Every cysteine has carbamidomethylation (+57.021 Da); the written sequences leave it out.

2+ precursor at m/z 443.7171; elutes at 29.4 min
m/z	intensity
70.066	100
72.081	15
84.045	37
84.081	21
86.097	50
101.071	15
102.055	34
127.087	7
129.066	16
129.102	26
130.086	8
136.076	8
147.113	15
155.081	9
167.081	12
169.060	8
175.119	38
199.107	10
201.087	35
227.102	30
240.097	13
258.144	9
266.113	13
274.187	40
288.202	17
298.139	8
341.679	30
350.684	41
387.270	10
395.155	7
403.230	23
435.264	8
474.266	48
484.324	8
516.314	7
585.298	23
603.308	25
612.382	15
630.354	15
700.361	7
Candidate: EGPEAEVR
Conf.: 99%
Close rivals: none in contention
Mods: none | Chemical formula: C36H59N11O15 | Precursor error: +0.5 ppm | Matched intensity: 68% | Bond coverage: 6 of 7
Peak annotations:
m/z 70.07: immonium P
m/z 474.27: y4
m/z 350.68: y6++
m/z 274.19: y2
m/z 175.12: y1
m/z 84.05: immonium E-H2O
m/z 201.09: int. EA
m/z 102.06: a1
m/z 227.10: int. PE
m/z 341.68: y6-H2O++
m/z 603.31: y5
m/z 585.30: y5-H2O
m/z 403.23: y3
m/z 72.08: immonium V
m/z 266.11: b3-H2O
m/z 199.11: int. PE-CO
m/z 155.08: int. GP
m/z 169.06: b2-H2O
m/z 298.14: int. PEA
m/z 395.16: b4-H2O
m/z 700.36: y6
m/z 127.09: int. GP-CO

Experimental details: The biological source of the sample is Mus musculus. Sample details: strain: Pkd1 flox/flox; Pax8rtTA; TetOCre; material: primary kidney cell culture; extract: anti-Anks3 immunoprecipitate, 75 kDa gel band. The protease used was trypsin. Analysis was carried out on Q Exactive Plus.